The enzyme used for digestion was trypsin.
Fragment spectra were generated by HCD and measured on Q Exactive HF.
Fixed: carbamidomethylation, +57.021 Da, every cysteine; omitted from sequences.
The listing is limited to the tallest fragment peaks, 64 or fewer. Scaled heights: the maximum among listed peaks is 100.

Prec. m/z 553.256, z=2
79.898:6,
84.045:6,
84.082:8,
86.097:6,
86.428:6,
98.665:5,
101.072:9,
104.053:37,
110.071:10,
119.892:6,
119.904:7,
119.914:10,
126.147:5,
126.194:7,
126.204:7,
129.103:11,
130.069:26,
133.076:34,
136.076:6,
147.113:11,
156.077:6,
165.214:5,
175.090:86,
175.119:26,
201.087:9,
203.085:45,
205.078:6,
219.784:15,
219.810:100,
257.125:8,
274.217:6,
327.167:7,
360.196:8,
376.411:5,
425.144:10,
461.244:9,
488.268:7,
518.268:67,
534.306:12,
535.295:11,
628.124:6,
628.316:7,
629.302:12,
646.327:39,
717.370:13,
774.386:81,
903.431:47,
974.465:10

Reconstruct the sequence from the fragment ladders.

Neutral mass 1104.497 Da (precursor m/z 553.256, 2+).

With water plus a proton (19.018) as the starting point, the y ladder from the C-terminus reads:
y1 175.119: +156.101 = R
y3 360.196: +185.077 = tentatively A + N, or G + Q, order unknown
y4 461.244: +101.048 = T
y5 518.268: +57.024 = G
y6 646.327: +128.059 = Q
y7 717.370: +71.043 = A
y8 774.386: +57.016 = G
y9 903.431: +129.045 = E
y10 974.465: +71.034 = A
Gap between the last y ion and the whole peptide (MH+): 131.04 = M

These steps get as far as MAEGAQGT<185.077>R, leaving the gaps open.

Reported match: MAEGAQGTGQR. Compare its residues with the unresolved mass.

185.077: GQ, 185.080 by calculation
Total: 1104.498 Da calculated, 1104.497 Da from the precursor.

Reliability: confident
Matched peaks:
E-H2O immonium: 84.045
Q immonium: 101.072
M immonium: 104.053
a2: 175.090
y1: 175.119
AE internal: 201.087
b2: 203.085
GAQ internal: 257.125
y3: 360.196
y4: 461.244
y5: 518.268
y6-H2O: 628.316
y6-NH3: 629.302
y6: 646.327
y7: 717.370
y8: 774.386
y9: 903.431
y10: 974.465